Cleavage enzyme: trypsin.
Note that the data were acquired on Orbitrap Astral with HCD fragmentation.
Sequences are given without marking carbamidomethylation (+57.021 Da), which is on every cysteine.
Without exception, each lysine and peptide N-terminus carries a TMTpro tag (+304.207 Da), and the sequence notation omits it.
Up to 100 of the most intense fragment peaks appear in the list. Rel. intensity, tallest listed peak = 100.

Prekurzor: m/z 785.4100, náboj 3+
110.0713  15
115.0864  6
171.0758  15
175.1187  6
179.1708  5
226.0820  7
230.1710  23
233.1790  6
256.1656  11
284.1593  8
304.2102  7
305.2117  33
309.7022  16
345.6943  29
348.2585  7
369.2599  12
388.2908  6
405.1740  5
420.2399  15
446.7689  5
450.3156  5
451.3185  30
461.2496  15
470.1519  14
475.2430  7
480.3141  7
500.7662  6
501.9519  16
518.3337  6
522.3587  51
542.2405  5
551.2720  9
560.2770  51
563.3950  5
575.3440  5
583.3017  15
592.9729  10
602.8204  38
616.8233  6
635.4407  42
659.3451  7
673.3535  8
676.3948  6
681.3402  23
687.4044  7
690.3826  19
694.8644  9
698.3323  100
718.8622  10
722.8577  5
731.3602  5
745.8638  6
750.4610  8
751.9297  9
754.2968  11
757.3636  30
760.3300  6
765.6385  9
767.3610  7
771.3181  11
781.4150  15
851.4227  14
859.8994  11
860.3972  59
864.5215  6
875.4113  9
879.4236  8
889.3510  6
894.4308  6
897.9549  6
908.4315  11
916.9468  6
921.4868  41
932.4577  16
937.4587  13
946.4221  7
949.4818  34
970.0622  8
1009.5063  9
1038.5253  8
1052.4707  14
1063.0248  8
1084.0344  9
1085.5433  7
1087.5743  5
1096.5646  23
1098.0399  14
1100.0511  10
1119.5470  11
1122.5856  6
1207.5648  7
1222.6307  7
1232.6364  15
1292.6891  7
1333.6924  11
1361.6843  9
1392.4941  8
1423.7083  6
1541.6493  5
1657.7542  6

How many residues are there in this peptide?
17 residues.

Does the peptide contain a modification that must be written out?
Yes. What should be reported: oxidation on P8.

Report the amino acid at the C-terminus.
K, that is, lysine.

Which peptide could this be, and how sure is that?
RGGDAGMP[Oxidation]GIEENDLAK
Confidence in the match: 95%
Alternative assignments: nothing close

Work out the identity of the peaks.
y1 = 451.3185; y2 = 522.3587; y3 = 635.4407; y4 = 750.4610; y5 = 864.5215; y7 = 1122.5856; y9 = 1292.6891; b2 = 518.3337; b4 = 690.3826; b4++ = 345.6943; b7 = 949.4818; b7++ = 475.2430; b9 = 1119.5470; b9++ = 560.2770; b10 = 1232.6364; b10++ = 616.8233; b11 = 1361.6843; b11++ = 681.3402; b12++ = 745.8638; b14++ = 860.3972; b15++ = 916.9468; y10-NH3++ = 694.8644; b4-NH3 = 673.3535; b7-NH3 = 932.4577; b9-H2O++ = 551.2720; b15-NH3++ = 908.4315; a7 = 921.4868; int P[Oxidation]GI = 284.1593; int P[Oxidation]GIEE = 542.2405; whole tag = 305.2117